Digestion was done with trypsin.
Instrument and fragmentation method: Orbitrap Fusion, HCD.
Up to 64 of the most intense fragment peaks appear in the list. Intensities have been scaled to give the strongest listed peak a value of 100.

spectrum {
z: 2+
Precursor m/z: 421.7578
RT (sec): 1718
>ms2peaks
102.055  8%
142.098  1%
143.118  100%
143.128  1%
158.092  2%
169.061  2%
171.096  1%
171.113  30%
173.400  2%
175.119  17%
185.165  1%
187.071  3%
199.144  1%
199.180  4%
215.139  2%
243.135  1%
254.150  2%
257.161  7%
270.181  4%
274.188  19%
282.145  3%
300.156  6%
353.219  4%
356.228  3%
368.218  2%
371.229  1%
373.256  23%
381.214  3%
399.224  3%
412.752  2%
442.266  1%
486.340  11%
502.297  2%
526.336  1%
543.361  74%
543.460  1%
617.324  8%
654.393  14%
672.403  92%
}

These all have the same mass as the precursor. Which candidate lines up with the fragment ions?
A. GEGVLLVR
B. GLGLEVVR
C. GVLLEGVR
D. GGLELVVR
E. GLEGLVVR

Result: E, GLEGLVVR. Matched b and y ions: 3 for A, 6 for B, 3 for C, 4 for D and 8 for E.

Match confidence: near certain, 99%
Fragment annotation: 175.12 = y1, 274.19 = y2, 373.26 = y3, 486.34 = y4, 543.36 = y5, 672.40 = y6, 171.11 = b2, 300.16 = b3, 158.09 = y1-NH3, 257.16 = y2-NH3, 356.23 = y3-NH3, 526.34 = y5-NH3, 654.39 = y6-H2O, 282.15 = b3-H2O, 143.12 = a2, 412.75 = p-H2O^2, 169.06 = EG-H2O internal, 187.07 = EG internal, 199.14 = VV internal, 215.14 = LE-CO internal, 243.14 = LE internal, 270.18 = GLV internal, 399.22 = EGLV internal, 102.06 = E immonium